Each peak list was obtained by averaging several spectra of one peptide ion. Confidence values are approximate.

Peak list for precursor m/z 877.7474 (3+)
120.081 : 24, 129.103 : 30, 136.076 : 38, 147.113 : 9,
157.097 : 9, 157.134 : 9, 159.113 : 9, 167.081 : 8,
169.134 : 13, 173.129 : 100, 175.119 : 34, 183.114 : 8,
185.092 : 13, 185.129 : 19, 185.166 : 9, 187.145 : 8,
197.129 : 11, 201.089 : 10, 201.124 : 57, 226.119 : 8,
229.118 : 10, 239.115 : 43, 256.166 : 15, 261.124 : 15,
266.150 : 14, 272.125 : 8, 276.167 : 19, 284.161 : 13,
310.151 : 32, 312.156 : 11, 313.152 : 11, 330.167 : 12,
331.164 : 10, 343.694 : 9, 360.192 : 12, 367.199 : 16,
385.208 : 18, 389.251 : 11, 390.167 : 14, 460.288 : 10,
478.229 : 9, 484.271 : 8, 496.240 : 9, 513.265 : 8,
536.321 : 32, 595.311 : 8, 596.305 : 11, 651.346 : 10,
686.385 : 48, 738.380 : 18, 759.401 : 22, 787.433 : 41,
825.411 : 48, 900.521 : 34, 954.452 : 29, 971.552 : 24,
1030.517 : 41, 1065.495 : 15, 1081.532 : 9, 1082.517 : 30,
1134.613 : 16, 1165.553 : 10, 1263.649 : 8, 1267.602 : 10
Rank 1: TVEPSVTQTLMNTM[Oxidation]QESSDFLTR
ID confidence: about even
Could also be: TVEPSVTQTLM[Oxidation]NTMQESSDFLTR (about even)
Same sequence; the site is what is uncertain.
Ions assigned (first sequence): 120.081 [imm F]; 173.129 [a(2)]; 175.119 [y(1)]; 183.114 [b(2)-H2O]; 201.124 [b(2)]; 266.150 [internal-PSV-H2O]; 276.167 [y(2)]; 284.161 [internal-PSV]; 312.156 [b(3)-H2O]; 313.152 [internal-TQT-H2O]; 330.167 [b(3)]; 331.164 [internal-TQT]; 385.208 [internal-PSVT]; 389.251 [y(3)]; 496.240 [b(5)-H2O]; 513.265 [internal-PSVTQ]; 536.321 [y(4)]; 595.311 [b(6)-H2O]; 651.346 [y(5)]; 738.380 [y(6)]; 825.411 [y(7)]; 954.452 [y(8)]; 1065.495 [y(9)-NH3]; 1082.517 [y(9)]; 1165.553 [y(10)-CH4SO]

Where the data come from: This sample is of Escherichia coli origin. Fragmentation mode: HCD.